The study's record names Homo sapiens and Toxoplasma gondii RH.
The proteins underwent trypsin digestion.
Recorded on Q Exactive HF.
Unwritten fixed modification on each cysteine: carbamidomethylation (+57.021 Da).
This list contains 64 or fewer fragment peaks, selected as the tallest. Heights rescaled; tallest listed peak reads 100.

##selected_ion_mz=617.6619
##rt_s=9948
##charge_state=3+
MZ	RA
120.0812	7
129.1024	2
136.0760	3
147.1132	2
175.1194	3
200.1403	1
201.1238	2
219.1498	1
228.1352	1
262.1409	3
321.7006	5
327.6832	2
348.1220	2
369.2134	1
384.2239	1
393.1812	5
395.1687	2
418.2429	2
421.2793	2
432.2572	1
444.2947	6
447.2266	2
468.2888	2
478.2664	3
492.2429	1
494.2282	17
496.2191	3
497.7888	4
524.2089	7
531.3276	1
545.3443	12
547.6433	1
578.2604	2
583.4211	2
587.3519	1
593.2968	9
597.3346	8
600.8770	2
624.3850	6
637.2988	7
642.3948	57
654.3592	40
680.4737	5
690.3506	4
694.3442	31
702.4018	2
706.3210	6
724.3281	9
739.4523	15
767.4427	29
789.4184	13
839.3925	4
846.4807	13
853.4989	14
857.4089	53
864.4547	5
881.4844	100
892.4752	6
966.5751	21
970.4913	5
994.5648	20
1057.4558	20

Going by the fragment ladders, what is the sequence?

The 3+ precursor ion, m/z 617.6619, has neutral mass 1849.964 Da.

With water plus a proton (19.018) as the starting point, the y ladder from the C-terminus reads:
y1 147.1132: +128.0954 = K
y2 262.1409: +115.0277 = D
y3 393.1812: +131.0403 = M
y4 494.2282: +101.0470 = T
y5 593.2968: +99.0686 = V
y6 694.3442: +101.0474 = T
y7 857.4089: +163.0647 = Y
y8 970.4913: +113.0824 = L/I
Remainder from the last y ion to MH+: 880.48 = an unassigned stretch

We read the b series from the N-terminus, starting from a proton (1.007):
b ion 468.2888: +467.2815 = an unassigned stretch
b ion 597.3346: +129.0458 = E
b ion 654.3592: +57.0246 = G
b ion 767.4427: +113.0835 = L/I
b ion 881.4844: +114.0417 = N
b ion 994.5648: +113.0804 = L/I

From these steps alone: [467.2815]EGLNLYTVTMDK. Any L could be I.

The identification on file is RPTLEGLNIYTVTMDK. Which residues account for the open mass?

- RPTL: calculated 467.286, observed 467.2815
The whole peptide comes to 1849.961 Da, against 1849.964 measured.

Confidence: almost certain, 99%
Assigned peaks: 129.1024 = y1-H2O, 136.0760 = Y immonium, 147.1132 = y1, 200.1403 = LN-CO internal, 201.1238 = TV internal, 228.1352 = LN internal, 262.1409 = y2, 327.6832 = b6 2+, 348.1220 = TMD internal, 384.2239 = b7 2+, 393.1812 = y3, 468.2888 = b4, 492.2429 = NIYT internal, 494.2282 = y4, 497.7888 = b9 2+, 593.2968 = y5, 597.3346 = b5, 654.3592 = b6, 694.3442 = y6, 767.4427 = b7, 839.3925 = y7-H2O, 857.4089 = y7, 864.4547 = b8-NH3, 881.4844 = b8, 966.5751 = a9, 970.4913 = y8, 994.5648 = b9